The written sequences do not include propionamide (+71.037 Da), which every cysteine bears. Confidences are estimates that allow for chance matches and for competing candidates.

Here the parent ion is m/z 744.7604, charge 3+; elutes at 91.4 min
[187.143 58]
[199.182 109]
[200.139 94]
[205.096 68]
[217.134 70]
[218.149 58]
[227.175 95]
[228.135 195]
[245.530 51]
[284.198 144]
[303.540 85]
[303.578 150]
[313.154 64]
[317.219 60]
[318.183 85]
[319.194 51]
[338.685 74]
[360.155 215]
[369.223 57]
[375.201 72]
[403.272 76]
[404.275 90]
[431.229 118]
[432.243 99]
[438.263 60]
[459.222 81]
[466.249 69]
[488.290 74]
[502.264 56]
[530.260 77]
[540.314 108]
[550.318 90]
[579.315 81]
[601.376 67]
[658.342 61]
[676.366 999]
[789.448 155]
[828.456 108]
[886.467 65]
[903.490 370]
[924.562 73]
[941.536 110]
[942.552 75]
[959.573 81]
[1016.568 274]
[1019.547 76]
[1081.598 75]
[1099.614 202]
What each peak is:
218.15,y2 +AK
317.22,y3 +V
432.24,y4 +D
579.32,y5 +F
676.37,y6 +P
338.69,y6^2
789.45,y7 +I
903.49,y8 +N
1016.57,y9 +I
205.10,b2 +FG
318.18,b3 +I
375.20,b4 +G
488.29,b5 +L
601.38,b6 +L
959.57,b10
200.14,y2-18
886.47,y8-17
828.46,b9-18
941.54,b10-18
1099.61,b12-18
199.18,int LL-28
227.18,int LL
228.14,int IN
284.20,int IGL
360.16,int PFD
459.22,int PFDV
530.26,int PFDVA
Leading candidate: FGIGLLSGTIASVINIPFDVAK (very high, 99%)
Molecular formula: C105H170N24O29; Precursor error: +1.3 ppm; Matched intensity: 72%; Cleavages seen: 14 of 21; Source protein: Mitochondrial 2-oxodicarboxylate carrier (SLC25A21, A0JN87); Neutral mass: 2231.259 Da

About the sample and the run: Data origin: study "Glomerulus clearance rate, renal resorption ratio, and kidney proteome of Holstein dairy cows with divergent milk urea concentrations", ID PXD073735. The sample was obtained from Bos taurus. The proteins underwent trypsin digestion. Instrument | Q Exactive HF.